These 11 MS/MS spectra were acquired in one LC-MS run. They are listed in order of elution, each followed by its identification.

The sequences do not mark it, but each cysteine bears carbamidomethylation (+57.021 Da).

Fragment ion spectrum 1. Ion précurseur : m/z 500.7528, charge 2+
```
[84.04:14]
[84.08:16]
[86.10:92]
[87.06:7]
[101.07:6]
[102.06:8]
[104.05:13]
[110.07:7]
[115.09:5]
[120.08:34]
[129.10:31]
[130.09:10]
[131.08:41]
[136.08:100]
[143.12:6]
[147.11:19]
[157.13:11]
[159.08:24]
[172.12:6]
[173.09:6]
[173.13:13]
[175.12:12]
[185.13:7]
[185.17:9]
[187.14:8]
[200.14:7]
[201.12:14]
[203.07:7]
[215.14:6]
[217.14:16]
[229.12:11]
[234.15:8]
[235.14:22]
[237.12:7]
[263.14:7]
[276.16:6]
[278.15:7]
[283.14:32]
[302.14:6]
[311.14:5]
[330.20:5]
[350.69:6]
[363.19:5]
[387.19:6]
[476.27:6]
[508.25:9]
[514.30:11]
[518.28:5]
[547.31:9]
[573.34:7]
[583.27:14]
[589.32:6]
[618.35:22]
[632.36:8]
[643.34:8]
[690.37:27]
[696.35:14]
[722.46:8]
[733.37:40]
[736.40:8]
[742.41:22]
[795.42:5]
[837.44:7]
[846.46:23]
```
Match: YFTALEEK [very strong, 99%]
Assigned peaks:
84.04  imm. E-H2O
84.08  imm. K-NH3
86.10  imm. L/I
102.06  imm. E
120.08  imm. F
129.10  y1-H2O
130.09  y1-NH3
136.08  imm. Y
147.11  y1
276.16  y2
283.14  a2
311.14  b2
387.19  y3-H2O
518.28  y4
589.32  y5
690.37  y6
837.44  y7

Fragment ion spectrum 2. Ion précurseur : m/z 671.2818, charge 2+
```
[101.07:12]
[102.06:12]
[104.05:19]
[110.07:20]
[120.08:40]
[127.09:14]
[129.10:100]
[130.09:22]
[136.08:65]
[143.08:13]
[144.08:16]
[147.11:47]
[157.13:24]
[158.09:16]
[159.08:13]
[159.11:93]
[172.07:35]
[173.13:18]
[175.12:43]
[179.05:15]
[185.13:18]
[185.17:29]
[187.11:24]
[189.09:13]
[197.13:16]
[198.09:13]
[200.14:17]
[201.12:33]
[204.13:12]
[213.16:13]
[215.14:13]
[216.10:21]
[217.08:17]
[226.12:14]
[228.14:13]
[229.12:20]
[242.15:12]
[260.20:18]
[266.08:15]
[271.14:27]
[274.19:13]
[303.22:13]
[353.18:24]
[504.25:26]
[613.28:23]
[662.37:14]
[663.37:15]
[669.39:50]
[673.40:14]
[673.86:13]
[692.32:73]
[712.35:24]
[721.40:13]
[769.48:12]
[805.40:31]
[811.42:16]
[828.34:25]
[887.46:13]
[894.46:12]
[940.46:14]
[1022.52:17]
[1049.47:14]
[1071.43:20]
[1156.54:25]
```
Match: NGVNEGACDFMK [strong, 90%]
Assigned peaks:
102.06  imm. E
104.05  imm. M
120.08  imm. F
129.10  y1-H2O
130.09  y1-NH3
144.08  a2
147.11  y1
172.07  b2
271.14  b3
828.34  y7
1071.43  y9
Probably co-isolated: ASMDELGMGGTNR, charge 2, m/z 669.79; its peaks: b2 159.08, y1 175.12, y5 504.25, y7 692.32, y8 805.40, y10 1049.47

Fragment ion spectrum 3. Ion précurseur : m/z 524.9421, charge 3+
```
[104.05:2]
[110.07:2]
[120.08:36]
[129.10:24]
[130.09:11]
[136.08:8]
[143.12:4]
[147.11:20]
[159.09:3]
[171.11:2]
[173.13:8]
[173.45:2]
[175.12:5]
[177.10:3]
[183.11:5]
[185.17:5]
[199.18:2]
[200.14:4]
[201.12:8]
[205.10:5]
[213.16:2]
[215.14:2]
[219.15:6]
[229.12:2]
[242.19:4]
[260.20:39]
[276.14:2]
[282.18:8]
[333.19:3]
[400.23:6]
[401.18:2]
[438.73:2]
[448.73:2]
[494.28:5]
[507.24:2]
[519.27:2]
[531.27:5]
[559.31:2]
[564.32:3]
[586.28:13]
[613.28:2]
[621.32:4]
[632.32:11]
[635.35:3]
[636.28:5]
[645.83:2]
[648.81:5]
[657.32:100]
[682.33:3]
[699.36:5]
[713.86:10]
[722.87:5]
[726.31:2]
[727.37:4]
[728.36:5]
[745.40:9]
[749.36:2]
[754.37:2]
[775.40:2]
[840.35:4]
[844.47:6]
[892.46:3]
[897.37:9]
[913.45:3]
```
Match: RQWDLVDREDLK [very strong, 99%]
Assigned peaks:
129.10  y1-H2O
130.09  y1-NH3
147.11  y1
159.09  imm. W
185.17  internal-LV-CO
201.12  internal-DL-CO
213.16  internal-LV
229.12  internal-DL
242.19  y2-H2O
260.20  y2
401.18  internal-DRE
494.28  y8++
519.27  precursor-NH3+++
586.28  b4
648.81  b10-NH3++
657.32  b10++
682.33  b5-NH3
699.36  b5
713.86  b11++
775.40  y6
913.45  b7

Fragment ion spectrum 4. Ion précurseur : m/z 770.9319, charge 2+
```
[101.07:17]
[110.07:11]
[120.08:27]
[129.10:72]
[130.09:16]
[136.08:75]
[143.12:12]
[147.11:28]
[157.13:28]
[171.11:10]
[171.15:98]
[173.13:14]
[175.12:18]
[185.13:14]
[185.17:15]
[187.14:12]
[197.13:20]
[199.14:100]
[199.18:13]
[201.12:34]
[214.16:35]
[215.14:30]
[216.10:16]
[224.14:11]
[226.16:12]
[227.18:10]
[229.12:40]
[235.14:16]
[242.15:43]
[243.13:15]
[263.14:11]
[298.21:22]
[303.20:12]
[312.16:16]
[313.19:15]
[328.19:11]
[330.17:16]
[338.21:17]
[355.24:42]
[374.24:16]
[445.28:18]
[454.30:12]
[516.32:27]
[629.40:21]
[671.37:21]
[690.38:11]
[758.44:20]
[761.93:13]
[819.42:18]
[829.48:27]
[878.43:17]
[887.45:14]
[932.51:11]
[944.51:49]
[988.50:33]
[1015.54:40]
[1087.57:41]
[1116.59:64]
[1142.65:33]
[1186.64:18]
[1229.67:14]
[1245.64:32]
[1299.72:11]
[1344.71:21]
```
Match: QLLVVTDTPAGEVAK [very strong, 98%]
Assigned peaks:
101.07  a1
129.10  y1-H2O
130.09  y1-NH3
147.11  y1
201.12  y2-NH3
214.16  a2
224.14  b2-H2O
242.15  b2
338.21  b3-NH3
355.24  b3
454.30  b4
671.37  y7
761.93  precursor-H2O++
887.45  y9
988.50  y10
1087.57  y11
1186.64  y12
1299.72  y13
Probably co-isolated: VVVETADAEIAAAGVK, charge 2, m/z 771.92; its peaks: b2 199.14, b3 298.21, y3 303.20, y4 374.24, y5 445.28, y6 516.32, y7 629.40, y8 758.44, y9 829.48, y10 944.51, y11 1015.54, y12 1116.59, y13 1245.64, y14 1344.71

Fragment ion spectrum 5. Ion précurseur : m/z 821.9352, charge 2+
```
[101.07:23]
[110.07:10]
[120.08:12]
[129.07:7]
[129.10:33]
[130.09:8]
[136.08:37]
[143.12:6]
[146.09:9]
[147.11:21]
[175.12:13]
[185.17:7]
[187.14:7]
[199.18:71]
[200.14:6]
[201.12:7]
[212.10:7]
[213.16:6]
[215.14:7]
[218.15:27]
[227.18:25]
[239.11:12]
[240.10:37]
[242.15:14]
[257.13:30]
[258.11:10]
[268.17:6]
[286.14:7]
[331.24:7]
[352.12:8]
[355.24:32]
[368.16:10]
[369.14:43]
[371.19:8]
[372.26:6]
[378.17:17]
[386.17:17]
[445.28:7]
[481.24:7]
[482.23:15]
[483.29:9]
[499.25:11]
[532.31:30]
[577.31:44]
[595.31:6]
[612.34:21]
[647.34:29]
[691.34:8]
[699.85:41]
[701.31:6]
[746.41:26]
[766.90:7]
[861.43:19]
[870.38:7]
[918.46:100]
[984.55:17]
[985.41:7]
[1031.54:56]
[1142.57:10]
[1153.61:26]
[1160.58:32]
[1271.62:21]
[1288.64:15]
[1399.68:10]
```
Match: LIQQELGDVDSNIAK [very strong, 99%]
Assigned peaks:
101.07  imm. Q
129.10  y1-H2O
130.09  y1-NH3
147.11  y1
199.18  a2
200.14  y2-H2O
201.12  y2-NH3
218.15  y2
227.18  b2
240.10  internal-QE-H2O
242.15  internal-IQ
257.13  internal-QQ
258.11  internal-QE
286.14  internal-LGD
331.24  y3
355.24  b3
368.16  internal-QQE-H2O
371.19  internal-QEL
386.17  internal-QQE
445.28  y4
483.29  b4
499.25  internal-IQQE
532.31  y5
595.31  b5-NH3
612.34  b5
647.34  y6
699.85  y13-H2O++
746.41  y7
861.43  y8
918.46  y9
1031.54  y10
1142.57  y11-H2O
1160.58  y11
1271.62  y12-NH3
1288.64  y12
1399.68  y13-NH3

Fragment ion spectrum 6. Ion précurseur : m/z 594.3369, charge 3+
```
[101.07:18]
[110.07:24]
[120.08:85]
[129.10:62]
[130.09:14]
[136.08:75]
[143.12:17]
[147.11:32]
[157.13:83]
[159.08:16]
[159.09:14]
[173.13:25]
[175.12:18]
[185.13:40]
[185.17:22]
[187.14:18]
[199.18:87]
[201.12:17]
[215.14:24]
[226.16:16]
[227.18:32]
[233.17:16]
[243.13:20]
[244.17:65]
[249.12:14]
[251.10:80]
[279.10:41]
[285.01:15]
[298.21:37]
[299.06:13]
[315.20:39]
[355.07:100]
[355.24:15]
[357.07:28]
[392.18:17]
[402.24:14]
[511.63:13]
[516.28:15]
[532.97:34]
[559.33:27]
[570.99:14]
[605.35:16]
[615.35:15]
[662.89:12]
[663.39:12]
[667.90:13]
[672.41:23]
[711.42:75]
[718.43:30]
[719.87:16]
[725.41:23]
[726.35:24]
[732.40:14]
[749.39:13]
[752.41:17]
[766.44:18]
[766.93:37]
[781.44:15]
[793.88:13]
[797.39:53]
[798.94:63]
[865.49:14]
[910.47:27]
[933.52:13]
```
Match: ALFDDKLILHVNPTGK [very strong, 99%]
Assigned peaks:
110.07  imm. H
120.08  imm. F
129.10  y1-H2O
130.09  y1-NH3
147.11  y1
157.13  a2
185.13  b2
402.24  y4
516.28  y5
532.97  y14+++
615.35  y6
667.90  y12++
725.41  y13++
752.41  y7
798.94  y14++
865.49  y8

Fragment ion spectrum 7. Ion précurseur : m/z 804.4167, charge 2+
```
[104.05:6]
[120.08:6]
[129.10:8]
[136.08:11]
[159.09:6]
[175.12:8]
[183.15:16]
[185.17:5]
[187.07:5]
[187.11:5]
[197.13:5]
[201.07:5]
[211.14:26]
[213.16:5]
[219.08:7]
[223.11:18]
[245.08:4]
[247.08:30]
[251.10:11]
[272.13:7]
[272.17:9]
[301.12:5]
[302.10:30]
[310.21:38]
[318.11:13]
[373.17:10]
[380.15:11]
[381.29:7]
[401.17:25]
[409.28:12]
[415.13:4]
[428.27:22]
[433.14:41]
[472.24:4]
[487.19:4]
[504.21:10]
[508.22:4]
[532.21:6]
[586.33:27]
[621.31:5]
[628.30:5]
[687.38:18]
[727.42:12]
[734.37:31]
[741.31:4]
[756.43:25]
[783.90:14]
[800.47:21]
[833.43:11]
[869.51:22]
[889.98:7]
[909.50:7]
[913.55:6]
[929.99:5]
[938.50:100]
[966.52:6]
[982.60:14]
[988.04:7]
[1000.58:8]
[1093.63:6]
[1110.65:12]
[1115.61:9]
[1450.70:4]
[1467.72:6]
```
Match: SYELDSLLTPAAATR [very strong, 99%]
Assigned peaks:
136.08  imm. Y
175.12  y1
223.11  a2
251.10  b2
380.15  b3
586.33  y6
687.38  y7
800.47  y8
913.55  y9
1000.58  y10
1115.61  y11
Probably co-isolated: MDADVPLVVPEVNGEDALDRPR, charge 3, m/z 803.07; its peaks: b2 247.08, y2 272.17, b3 318.11, y3 428.27, b4 433.14, b5 532.21, y6 727.42, y13 1467.72

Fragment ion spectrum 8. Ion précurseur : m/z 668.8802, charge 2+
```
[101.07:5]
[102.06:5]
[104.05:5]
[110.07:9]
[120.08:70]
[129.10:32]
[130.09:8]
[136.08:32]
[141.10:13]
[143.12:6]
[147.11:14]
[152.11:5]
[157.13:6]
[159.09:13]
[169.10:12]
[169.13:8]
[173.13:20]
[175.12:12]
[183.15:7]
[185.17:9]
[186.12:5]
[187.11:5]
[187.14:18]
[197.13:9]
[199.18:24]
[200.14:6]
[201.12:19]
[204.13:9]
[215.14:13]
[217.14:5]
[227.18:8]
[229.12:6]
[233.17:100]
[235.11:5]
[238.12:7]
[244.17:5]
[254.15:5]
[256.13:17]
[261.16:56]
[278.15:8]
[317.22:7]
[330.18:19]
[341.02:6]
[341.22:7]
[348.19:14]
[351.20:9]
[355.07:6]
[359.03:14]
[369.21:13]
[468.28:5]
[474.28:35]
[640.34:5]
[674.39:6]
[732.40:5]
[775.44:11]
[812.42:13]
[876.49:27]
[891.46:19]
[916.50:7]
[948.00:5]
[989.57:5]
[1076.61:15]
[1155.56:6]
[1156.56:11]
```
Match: LFSITTSLPVMK [very strong, 99%]
Assigned peaks:
104.05  imm. M
120.08  imm. F
129.10  y1-H2O
130.09  y1-NH3
147.11  y1
169.13  internal-PV-CO
173.13  internal-SI-CO
187.14  internal-IT-CO
197.13  internal-PV
201.12  internal-SI
215.14  internal-IT
233.17  a2
235.11  internal-FS
261.16  b2
278.15  y2
330.18  b3-H2O
348.19  b3
474.28  y4
674.39  y6
732.40  b7-H2O
775.44  y7
876.49  y8
989.57  y9
1076.61  y10

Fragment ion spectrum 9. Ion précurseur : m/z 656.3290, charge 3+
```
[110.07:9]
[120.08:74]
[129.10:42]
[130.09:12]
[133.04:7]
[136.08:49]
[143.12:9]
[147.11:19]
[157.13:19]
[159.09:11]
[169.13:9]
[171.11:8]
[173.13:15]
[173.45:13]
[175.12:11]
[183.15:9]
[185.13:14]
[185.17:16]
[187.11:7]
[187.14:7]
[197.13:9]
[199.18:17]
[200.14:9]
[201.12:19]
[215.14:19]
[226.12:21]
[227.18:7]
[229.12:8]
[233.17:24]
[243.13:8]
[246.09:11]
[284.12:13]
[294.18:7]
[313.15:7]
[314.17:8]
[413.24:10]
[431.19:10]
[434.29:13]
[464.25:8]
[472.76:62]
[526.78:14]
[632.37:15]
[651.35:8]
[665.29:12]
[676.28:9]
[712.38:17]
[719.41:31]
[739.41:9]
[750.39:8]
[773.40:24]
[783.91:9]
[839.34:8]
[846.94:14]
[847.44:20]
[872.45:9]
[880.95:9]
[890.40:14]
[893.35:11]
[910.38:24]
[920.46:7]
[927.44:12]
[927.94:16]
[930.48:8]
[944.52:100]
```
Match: MNPGEFYALPQSPQLFK [very strong, 99%]
Assigned peaks:
120.08  imm. F
129.10  y1-H2O
130.09  y1-NH3
136.08  imm. Y
147.11  y1
157.13  internal-AL-CO
185.13  internal-AL
226.12  internal-PQ
246.09  b2
284.12  internal-PGE
294.18  y2
313.15  internal-PQS
431.19  internal-PGEF
464.25  y8-NH3++
472.76  y8++
632.37  y5
651.35  internal-PQSPQL
665.29  internal-PGEFYA
676.28  b6
719.41  y6
839.34  b7
893.35  b8-NH3
910.38  b8
944.52  y8

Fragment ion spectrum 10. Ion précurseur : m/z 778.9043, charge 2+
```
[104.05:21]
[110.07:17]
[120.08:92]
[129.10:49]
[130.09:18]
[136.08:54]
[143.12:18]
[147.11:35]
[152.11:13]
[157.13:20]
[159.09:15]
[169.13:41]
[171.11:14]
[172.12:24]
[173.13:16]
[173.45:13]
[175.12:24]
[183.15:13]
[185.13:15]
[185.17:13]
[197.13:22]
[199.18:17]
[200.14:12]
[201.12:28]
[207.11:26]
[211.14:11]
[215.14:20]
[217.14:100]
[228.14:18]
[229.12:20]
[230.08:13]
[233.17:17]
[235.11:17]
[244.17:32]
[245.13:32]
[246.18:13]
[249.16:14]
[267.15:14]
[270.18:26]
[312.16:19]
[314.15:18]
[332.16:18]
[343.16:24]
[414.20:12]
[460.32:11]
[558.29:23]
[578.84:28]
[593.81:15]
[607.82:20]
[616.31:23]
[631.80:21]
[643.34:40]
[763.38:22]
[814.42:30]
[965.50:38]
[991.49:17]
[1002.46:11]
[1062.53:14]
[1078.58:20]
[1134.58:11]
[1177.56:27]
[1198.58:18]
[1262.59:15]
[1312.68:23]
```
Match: MLSFINDEFTIVK [very strong, 99%]
Assigned peaks:
104.05  imm. M
120.08  imm. F
129.10  y1-H2O
130.09  y1-NH3
147.11  y1
217.14  a2
245.13  b2
246.18  y2
314.15  b3-H2O
332.16  b3
343.16  internal-IND
460.32  y4
965.50  y8
1078.58  y9
1312.68  y11

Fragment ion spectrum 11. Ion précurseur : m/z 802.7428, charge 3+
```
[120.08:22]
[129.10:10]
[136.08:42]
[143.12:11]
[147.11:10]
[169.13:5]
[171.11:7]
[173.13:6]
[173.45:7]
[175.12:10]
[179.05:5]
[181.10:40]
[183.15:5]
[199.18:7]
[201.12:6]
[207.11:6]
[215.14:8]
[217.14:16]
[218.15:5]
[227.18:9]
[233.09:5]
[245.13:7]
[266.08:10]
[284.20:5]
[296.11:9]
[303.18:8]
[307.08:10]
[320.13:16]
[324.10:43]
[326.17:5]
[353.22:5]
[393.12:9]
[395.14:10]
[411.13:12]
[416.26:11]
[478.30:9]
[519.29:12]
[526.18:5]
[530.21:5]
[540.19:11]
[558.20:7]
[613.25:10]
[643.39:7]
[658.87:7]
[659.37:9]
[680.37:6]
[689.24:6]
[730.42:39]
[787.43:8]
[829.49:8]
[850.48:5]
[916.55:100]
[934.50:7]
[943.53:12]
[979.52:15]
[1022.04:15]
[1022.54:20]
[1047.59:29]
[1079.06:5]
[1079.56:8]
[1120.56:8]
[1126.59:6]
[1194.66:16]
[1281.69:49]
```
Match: GLITDEIEEFSTQNVSNIIQR [strong, 90%]
Assigned peaks:
120.08  imm. F
143.12  a2
171.11  b2
175.12  y1
284.20  b3
303.18  y2
416.26  y3
643.39  y5
730.42  y6
829.49  y7
943.53  y8

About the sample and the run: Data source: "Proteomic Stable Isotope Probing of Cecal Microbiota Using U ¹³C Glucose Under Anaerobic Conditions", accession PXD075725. Experimental condition: organism: mouse cecal microbiota; treatment: 100% U-13C glucose labelling; medium: deoxygenated M9 medium with 0.3 g/L sodium thioglycolate; setting: anaerobic incubation. Digest: trypsin. Fragment spectra were generated by HCD and measured on Orbitrap Fusion Lumos.